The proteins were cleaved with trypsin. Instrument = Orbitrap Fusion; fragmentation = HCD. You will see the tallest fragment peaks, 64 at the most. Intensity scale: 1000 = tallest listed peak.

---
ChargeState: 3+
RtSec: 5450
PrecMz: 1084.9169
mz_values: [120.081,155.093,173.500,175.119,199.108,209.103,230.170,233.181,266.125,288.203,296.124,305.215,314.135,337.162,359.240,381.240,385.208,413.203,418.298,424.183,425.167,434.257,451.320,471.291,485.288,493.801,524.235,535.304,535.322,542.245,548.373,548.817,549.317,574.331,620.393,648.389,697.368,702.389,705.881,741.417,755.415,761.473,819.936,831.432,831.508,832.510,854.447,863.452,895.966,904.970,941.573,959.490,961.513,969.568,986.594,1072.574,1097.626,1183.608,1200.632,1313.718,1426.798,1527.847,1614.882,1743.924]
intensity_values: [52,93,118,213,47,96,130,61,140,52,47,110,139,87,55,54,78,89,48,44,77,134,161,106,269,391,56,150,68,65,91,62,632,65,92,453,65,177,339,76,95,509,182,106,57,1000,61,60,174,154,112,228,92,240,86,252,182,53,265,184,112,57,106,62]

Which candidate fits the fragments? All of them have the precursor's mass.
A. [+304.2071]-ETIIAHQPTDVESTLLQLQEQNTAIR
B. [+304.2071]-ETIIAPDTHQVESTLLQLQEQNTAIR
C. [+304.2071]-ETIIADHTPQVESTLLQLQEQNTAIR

Pick A, [+304.2071]-ETIIAHQPTDVESTLLQLQEQNTAIR.

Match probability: 0.99
Fragment matches:
b5 832.510
b7++ 549.317
b4 761.473
b3 648.389
b10++ 705.881
b6++ 485.288
y10 1200.632
y9 1072.574
b6 969.568
y8 959.490
y1 175.119
y11 1313.718
b7 1097.626
b12++ 819.936
y6 702.389
b14-H2O++ 904.970
b2 535.304
int HQ 266.125
int PTD 314.135
b1 434.257
y12 1426.798
a6 941.573
intact tag 305.215
y7 831.432
y14 1614.882
int AH 209.103
b11++ 755.415
a3 620.393
b15-H2O++ 961.513
int PTDV 413.203
int AHQ 337.162
int PTDVE 542.245
y5 574.331
b10-NH3++ 697.368
y15 1743.924
b13-H2O++ 854.447
b13++ 863.452
y13 1527.847
y3 359.240
y10-NH3 1183.608
y2 288.203
int PTD-H2O 296.124
int PT 199.108